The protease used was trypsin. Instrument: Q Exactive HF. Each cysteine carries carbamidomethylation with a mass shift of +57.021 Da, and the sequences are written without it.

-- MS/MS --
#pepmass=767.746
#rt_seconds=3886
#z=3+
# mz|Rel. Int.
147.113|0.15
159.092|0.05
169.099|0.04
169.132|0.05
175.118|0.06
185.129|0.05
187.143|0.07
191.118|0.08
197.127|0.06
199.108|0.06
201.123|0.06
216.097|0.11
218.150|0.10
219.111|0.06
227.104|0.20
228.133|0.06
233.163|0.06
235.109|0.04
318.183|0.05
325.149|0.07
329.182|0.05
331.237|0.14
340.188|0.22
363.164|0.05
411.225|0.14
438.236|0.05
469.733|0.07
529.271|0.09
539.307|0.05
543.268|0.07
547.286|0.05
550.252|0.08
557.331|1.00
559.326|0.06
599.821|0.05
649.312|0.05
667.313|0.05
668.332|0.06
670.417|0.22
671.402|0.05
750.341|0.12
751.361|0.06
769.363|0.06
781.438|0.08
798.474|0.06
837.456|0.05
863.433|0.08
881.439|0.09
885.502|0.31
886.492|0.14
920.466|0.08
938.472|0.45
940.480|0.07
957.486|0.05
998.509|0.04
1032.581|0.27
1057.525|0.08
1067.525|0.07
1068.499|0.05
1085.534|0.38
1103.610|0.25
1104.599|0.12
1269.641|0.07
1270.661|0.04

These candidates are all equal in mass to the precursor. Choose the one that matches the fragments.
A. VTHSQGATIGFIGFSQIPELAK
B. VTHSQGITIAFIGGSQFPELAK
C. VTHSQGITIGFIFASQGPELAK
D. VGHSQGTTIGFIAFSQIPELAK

Answer: D (VGHSQGTTIGFIAFSQIPELAK).

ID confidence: 99%
Assignments:
  147.113 y1
  185.129 internal IA
  191.118 internal AF-CO
  199.108 internal PE-CO
  201.123 y2-NH3
  216.097 internal SQ
  218.150 y2
  219.111 internal AF
  227.104 internal PE
  235.109 internal FS
  318.183 internal IGF
  329.182 internal SQI
  331.237 y3
  340.188 internal IPE
  363.164 internal FSQ
  411.225 internal PELA
  469.733 b10²⁺
  543.268 b11²⁺
  557.331 y5
  599.821 b12²⁺
  649.312 b7-H2O
  667.313 b7
  670.417 y6
  750.341 b8-H2O
  781.438 y7-NH3
  798.474 y7
  863.433 b9-H2O
  881.439 b9
  885.502 y8
  920.466 b10-H2O
  938.472 b10
  1032.581 y9
  1067.525 b11-H2O
  1068.499 b11-NH3
  1085.534 b11
  1103.610 y10
  1269.641 b13